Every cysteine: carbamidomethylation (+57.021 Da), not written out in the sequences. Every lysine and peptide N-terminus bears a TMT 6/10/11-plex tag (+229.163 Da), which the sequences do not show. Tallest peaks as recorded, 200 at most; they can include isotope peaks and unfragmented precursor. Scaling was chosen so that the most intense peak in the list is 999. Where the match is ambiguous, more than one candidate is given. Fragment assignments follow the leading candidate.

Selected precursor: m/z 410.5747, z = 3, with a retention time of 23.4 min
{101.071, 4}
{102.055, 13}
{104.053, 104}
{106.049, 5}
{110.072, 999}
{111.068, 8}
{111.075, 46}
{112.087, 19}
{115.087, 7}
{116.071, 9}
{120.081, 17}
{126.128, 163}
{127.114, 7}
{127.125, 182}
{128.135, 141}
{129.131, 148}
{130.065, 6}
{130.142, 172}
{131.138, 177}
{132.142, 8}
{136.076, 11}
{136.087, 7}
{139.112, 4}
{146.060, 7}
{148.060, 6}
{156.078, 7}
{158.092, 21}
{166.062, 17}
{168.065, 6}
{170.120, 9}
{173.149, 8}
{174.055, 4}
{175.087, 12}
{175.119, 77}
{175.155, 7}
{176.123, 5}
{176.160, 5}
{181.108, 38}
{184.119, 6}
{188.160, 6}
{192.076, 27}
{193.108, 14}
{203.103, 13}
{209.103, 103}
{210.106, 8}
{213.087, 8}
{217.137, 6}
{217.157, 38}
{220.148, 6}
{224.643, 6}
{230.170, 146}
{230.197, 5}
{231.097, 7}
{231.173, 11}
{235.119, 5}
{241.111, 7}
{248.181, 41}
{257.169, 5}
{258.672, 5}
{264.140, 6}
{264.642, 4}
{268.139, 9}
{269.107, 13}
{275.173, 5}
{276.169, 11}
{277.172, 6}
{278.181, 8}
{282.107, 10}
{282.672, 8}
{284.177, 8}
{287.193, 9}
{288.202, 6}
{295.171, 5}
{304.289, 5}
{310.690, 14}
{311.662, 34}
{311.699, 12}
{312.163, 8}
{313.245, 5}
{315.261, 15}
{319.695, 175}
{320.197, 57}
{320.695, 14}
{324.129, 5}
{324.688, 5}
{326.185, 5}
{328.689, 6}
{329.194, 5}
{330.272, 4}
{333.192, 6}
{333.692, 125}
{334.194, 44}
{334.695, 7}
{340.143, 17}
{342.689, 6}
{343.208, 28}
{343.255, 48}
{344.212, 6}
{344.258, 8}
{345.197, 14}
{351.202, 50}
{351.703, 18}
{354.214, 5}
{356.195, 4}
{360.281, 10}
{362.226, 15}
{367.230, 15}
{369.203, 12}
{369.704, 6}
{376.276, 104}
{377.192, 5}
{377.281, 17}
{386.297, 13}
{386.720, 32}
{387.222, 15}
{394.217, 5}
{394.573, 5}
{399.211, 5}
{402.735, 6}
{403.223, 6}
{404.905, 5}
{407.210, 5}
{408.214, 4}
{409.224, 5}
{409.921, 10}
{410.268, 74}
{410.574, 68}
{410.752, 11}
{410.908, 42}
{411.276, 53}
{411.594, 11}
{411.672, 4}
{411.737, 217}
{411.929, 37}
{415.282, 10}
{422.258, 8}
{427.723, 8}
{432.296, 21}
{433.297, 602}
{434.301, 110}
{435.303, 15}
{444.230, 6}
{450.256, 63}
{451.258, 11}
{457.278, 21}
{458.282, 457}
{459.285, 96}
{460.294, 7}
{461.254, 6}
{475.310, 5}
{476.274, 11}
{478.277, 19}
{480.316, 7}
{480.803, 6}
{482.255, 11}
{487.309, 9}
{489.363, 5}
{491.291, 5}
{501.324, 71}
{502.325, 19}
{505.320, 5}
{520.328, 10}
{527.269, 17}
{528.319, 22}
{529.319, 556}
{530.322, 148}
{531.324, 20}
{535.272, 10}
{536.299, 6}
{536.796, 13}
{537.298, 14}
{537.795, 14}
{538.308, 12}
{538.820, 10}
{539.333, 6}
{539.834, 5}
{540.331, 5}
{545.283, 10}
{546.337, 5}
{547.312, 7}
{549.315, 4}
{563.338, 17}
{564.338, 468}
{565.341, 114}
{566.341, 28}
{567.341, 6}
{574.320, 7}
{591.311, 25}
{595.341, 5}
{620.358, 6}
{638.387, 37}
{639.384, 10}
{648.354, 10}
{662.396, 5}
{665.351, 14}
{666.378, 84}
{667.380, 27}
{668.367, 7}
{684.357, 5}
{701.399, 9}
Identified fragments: y1 = 376.276, y2 = 433.297, y3 = 564.338, y3(2+) = 282.672, y4 = 701.399, y4(2+) = 351.202, y5(2+) = 386.720, y6(2+) = 444.230, b1 = 343.255, b2 = 458.282, b3 = 529.319, b4 = 666.378, b4(2+) = 333.692, b5(2+) = 399.211, b6(2+) = 427.723, y3-NH3 = 547.312, y4-NH3(2+) = 342.689, b4-H2O(2+) = 324.688, a1 = 315.261, a3 = 501.324, a4 = 638.387, p(3+) = 410.574, internal AH-CO = 181.108, internal AH = 209.103, internal HM-CO = 241.111, internal HM = 269.107, internal DAH = 324.129, internal AHM = 340.143, M immonium = 104.053, H immonium = 110.072, cleaved tag = 230.170, reporter ion = 126.128, reporter ion = 127.125, reporter ion = 128.135, reporter ion = 129.131, reporter ion = 130.142, reporter ion = 131.138, H immonium isotope = 111.075, reporter ion isotope = 132.142, internal AH isotope = 210.106, cleaved tag isotope = 231.173, b4(2+) isotope = 334.194, b4(2+) 2nd isotope = 334.695, b1 isotope = 344.258, y4(2+) isotope = 351.703, y1 isotope = 377.281, y5(2+) isotope = 387.222, p(3+) isotope = 410.908, y2 isotope = 434.301, y2 2nd isotope = 435.303, b2 isotope = 459.285, a3 isotope = 502.325, b3 isotope = 530.322, b3 2nd isotope = 531.324, y3 isotope = 565.341, y3 2nd isotope = 566.341, y3 3rd isotope = 567.341, b4 isotope = 667.380
What it could be: {"LDAHMGK": "99%"}
Mods: only the fixed ones
Chemical formula: C48[13C]8H94N12[15N]2O14S
Calculated monoisotopic mass: 1228.7004 Da
Explained intensity: 75%
Cleavages seen: 6 of 6
Order not fixed by the main ion series: none

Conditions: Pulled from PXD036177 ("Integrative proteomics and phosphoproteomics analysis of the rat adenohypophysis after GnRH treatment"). Organism: Rattus norvegicus. The sample: material: adenohypophysis; multiplexed conditions: negative control and GnRH (gonadorelin) treated. Protein digestion was performed with trypsin. Instrument and fragmentation method: Q Exactive HF, HCD.